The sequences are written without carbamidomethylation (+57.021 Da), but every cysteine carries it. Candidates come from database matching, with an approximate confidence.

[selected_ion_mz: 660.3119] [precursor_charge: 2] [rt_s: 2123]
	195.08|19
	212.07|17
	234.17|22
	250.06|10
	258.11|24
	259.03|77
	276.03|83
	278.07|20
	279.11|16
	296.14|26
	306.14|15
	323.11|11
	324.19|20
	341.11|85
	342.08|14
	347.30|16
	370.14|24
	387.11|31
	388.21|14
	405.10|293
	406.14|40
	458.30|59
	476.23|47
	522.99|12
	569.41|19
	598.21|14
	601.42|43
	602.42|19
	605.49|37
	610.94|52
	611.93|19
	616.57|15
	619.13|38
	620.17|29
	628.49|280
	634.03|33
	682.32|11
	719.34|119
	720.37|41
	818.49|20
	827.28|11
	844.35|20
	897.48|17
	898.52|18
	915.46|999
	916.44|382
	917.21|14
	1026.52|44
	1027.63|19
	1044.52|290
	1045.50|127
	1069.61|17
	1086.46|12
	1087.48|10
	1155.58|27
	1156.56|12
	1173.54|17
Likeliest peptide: M(ox)QEPVNEELSK
Match confidence: high, 99%
Molecular formula: C54H90N14O22S
Calculated monoisotopic mass: 1318.6075 Da
Mass error: +1.3 ppm
Matched intensity: 73%
Backbone bonds with an ion: 7 of 10
Protein's organism: Mesomycoplasma hyopneumoniae
Residues the ladder does not order: M1-Q2, N6-E7, E8-L9
Ion assignments: 234.17 y(2), 258.11 b(2)-H2O, 259.03 b(2)-NH3, 276.03 b(2), 387.11 b(3)-H2O, 405.10 b(3), 406.14 b(3)+i, 476.23 y(4), 601.42 b(5), 602.42 b(5)+i, 719.34 y(6), 720.37 y(6)+i, 818.49 y(7), 844.35 b(7), 915.46 y(8), 916.44 y(8)+i, 1026.52 y(9)-H2O, 1027.63 y(9)-H2O+i, 1044.52 y(9), 1045.50 y(9)+i, 1086.46 b(9), 1087.48 b(9)+i, 1173.54 b(10)

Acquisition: Species in the dataset: Mesomycoplasma hyopneumoniae 232 and Mycoplasma feriruminatoris. Sample conditions: strain: 232; material: cells; medium: Hayflick medium without glucose with 0.5% sodium pyruvate; time: 48 h growth. Digested with trypsin. The fragmentation method was CID, and the measurements were made on LTQ Orbitrap Velos. Fragments were measured at unit resolution, so match them within 0.5 m/z.